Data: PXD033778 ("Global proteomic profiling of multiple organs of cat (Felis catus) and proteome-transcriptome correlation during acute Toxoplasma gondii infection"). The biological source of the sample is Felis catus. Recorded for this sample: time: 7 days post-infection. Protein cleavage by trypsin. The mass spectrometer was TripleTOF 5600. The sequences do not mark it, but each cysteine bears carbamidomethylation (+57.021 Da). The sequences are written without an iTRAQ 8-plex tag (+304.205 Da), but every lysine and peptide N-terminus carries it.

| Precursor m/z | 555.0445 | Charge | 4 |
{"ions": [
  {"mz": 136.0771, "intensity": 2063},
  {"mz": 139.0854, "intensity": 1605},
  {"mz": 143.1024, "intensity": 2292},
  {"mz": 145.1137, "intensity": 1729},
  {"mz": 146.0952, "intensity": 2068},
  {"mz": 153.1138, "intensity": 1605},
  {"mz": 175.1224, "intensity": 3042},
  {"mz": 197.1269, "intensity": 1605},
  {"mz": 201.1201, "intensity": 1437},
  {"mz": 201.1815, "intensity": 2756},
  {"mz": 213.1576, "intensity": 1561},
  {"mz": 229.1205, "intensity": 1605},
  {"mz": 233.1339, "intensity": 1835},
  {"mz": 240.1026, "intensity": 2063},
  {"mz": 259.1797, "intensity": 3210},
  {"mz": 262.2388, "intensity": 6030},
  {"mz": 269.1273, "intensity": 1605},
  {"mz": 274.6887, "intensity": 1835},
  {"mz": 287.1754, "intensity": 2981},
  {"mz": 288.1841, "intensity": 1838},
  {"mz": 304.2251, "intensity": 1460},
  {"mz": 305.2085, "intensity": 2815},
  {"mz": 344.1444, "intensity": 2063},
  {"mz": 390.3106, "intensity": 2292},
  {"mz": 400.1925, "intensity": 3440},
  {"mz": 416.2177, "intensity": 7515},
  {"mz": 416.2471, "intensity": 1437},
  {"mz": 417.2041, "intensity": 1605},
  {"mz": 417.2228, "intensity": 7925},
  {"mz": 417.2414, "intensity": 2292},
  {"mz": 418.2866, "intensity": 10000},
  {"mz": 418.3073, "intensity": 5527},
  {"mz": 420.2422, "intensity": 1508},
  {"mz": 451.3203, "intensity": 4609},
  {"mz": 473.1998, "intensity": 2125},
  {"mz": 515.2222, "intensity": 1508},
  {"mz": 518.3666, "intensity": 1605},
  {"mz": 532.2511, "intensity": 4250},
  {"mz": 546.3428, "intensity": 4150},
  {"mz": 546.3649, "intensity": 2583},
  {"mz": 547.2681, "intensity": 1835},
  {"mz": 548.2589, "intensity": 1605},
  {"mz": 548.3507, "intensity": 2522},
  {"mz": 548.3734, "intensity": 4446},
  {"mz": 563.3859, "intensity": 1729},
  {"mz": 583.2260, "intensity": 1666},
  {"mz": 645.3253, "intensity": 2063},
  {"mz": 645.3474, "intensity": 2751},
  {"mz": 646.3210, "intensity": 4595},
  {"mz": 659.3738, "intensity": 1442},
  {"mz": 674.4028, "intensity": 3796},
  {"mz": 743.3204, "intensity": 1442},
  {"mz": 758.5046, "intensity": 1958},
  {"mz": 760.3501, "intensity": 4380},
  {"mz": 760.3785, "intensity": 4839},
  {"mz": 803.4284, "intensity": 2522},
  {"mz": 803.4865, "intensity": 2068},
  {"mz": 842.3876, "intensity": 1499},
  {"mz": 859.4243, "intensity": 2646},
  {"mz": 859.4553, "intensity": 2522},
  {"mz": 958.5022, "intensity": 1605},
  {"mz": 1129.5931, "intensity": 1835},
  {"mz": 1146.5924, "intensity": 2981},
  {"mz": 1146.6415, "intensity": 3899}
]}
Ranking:
1) LQQELDDLVVDLDNQR, probability 0.99
Molecular formula: C87[13C]7H157N26[15N]O34
Monoisotopic mass: 2216.1591 Da
Error: -4.6 ppm
Intensity explained: 26%
Protein: Myosin heavy chain 11 (MYH11, A0ABI7XLU1)
Protein positions: 1432-1447
Fragment annotation: y3 = 417.2228; y6 = 760.3501; y4 = 532.2511; b3 = 674.4028; y3-NH3 = 400.1925; y1 = 175.1224; b7 = 1146.5924; y7 = 859.4243; b2 = 546.3649; internal LDD = 344.1444; y5 = 645.3253; a2 = 518.3666; y8 = 958.5022; y4-NH3 = 515.2222; y7-NH3 = 842.3876; y6-NH3 = 743.3204